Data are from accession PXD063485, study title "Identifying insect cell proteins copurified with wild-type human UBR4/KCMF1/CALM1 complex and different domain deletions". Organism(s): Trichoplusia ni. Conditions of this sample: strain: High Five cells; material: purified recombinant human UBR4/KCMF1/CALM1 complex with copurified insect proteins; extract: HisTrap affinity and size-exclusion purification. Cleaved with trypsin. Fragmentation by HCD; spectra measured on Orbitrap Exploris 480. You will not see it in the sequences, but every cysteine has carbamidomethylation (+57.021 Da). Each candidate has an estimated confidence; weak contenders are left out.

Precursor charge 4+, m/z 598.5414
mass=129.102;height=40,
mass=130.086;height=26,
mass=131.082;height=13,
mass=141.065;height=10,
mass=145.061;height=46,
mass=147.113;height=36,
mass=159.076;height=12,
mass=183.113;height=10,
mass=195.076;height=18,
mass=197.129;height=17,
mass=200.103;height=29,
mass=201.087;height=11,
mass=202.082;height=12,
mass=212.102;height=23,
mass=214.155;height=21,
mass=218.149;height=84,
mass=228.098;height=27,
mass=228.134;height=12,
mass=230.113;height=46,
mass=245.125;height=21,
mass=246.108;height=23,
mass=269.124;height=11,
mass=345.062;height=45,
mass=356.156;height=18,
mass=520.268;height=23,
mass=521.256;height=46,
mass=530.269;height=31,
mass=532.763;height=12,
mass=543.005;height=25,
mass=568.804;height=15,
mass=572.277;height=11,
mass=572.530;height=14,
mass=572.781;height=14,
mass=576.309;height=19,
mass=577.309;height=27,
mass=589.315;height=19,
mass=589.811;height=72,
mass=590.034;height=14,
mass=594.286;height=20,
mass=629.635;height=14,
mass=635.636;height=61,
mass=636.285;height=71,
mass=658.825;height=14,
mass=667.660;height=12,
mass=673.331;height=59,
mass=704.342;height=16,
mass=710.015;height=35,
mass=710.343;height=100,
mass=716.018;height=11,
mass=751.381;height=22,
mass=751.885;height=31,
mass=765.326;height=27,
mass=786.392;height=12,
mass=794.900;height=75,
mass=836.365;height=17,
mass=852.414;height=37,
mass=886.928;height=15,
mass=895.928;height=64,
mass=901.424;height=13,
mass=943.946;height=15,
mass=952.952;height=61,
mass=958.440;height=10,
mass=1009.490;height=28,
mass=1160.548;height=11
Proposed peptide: SGTQLNSDSGKRPLNAEDSSEAK (secure)
Mass error: +2.3 ppm
Share of listed intensity explained: 65%
Backbone bonds with an ion: 16 of 22
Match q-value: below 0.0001
Protein: Zinc finger protein on ecdysone puffs isoform X3 (LOC113494806, A0A7E5VLA6)
Observed mass: 2390.136 Da
Assigned peaks:
147.113	y1
218.149	y2
521.256	y5
636.285	y6
765.326	y7
836.365	y8
1160.548	y11
658.825	y12²⁺
751.381	y14²⁺
794.900	y15²⁺
530.269	y15³⁺
852.414	y16²⁺
895.928	y17²⁺
952.952	y18²⁺
635.636	y18³⁺
1009.490	y19²⁺
673.331	y19³⁺
716.018	y20³⁺
145.061	b2
246.108	b3
129.102	y1-H2O
130.086	y1-NH3
786.392	y15-NH3²⁺
886.928	y17-H2O²⁺
943.946	y18-H2O²⁺
228.098	b3-H2O
356.156	b4-H2O
594.286	precursor-NH3⁴⁺
131.082	internal-GT-CO
141.065	internal-GT-H2O
159.076	internal-GT
201.087	internal-AE
202.082	internal-NS
212.102	internal-TQ-H2O
228.134	internal-LN
230.113	internal-TQ
751.885	y14²⁺+i